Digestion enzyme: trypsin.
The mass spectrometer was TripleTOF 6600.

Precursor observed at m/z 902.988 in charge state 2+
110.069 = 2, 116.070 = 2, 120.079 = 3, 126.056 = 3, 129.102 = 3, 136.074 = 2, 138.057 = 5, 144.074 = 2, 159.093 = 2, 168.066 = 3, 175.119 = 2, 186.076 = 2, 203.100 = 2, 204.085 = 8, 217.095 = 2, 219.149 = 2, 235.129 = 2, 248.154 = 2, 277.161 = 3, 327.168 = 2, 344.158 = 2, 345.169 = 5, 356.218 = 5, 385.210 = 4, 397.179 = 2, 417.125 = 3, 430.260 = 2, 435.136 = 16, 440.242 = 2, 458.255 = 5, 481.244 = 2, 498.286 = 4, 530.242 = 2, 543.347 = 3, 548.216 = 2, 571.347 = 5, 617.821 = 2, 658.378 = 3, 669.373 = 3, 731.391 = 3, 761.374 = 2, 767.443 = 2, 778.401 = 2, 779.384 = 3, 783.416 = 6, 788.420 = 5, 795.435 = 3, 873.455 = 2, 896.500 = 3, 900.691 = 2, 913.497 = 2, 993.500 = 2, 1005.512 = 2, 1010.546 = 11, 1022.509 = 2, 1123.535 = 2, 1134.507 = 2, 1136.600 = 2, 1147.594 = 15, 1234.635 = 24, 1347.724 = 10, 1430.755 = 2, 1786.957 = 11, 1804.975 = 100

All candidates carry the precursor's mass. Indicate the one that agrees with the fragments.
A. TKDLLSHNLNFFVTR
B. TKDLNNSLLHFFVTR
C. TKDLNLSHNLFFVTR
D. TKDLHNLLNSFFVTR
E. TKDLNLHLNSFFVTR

A. How many b and y ions match? 15 for A, 7 for B, 8 for C, 7 for D and 7 for E.

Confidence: secure, 99%
Fragment matches: imm(H) 110.069, imm(F) 120.079, y1 175.119, b3-18 327.168, b5 571.347, y10^2 617.821, b6 658.378, y5 669.373, a7 767.443, b7-17 778.401, y6 783.416, y13^2 788.420, b7 795.435, y7 896.500, y8 1010.546, b10 1136.600, y9 1147.594, y10 1234.635, y11 1347.724, b12 1430.755, parent 1804.975